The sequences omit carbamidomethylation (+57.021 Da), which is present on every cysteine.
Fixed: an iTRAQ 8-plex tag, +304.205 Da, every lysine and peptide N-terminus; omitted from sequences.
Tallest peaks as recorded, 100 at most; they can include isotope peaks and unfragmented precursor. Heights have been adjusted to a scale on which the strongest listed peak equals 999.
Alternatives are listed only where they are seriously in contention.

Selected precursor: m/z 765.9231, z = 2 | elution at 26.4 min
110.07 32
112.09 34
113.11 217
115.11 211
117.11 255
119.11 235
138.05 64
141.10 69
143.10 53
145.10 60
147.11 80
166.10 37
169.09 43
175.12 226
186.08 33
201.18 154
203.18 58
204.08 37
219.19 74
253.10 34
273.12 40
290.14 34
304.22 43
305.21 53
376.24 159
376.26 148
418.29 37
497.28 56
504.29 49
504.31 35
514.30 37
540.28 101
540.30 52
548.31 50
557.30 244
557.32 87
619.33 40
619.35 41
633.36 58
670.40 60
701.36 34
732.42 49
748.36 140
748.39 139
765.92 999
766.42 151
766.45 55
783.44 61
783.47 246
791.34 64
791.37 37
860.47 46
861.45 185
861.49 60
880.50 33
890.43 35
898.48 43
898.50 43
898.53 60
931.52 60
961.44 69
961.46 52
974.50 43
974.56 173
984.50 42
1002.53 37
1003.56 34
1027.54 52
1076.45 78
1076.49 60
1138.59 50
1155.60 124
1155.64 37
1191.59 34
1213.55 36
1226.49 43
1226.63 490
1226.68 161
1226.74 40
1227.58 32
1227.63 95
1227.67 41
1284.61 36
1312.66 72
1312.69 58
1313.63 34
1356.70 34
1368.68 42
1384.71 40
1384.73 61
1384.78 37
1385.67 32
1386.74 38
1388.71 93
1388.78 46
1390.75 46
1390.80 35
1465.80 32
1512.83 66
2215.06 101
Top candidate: AQEDLIPAVDR
ID confidence: high
Mods: only the fixed ones | Chemical formula: C59[13C]7H111N18[15N]O22 | Calculated mass: 1529.8356 Da | Error: -2.6 ppm | Cleavages seen: 8 of 10 | Protein: Shiftless antiviral inhibitor of ribosomal frameshifting (SHFL, A0ABI8AS55) | Protein's organism: Felis catus | Measured neutral mass: 1529.832 Da | Residues whose order the peaks leave open: P7-V9
Annotation: {"175.12": "y1", "290.14": "y2", "557.30": "y5", "670.40": "y6", "783.47": "y7", "898.50": "y8", "1027.54": "y9", "1155.60": "y10", "504.31": "b2", "633.36": "b3", "748.39": "b4", "861.45": "b5", "974.56": "b6", "273.12": "y2-NH3", "540.28": "y5-NH3", "880.50": "y8-H2O", "1138.59": "y10-NH3", "112.09": "imm. R-NH3", "113.11": "reporter ion", "115.11": "reporter ion", "117.11": "reporter ion", "119.11": "reporter ion"}

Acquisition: Sample: Felis catus. Sample conditions: time: 7 days post-infection. Digestion of the proteins employed trypsin. The measurements were made on TripleTOF 5600.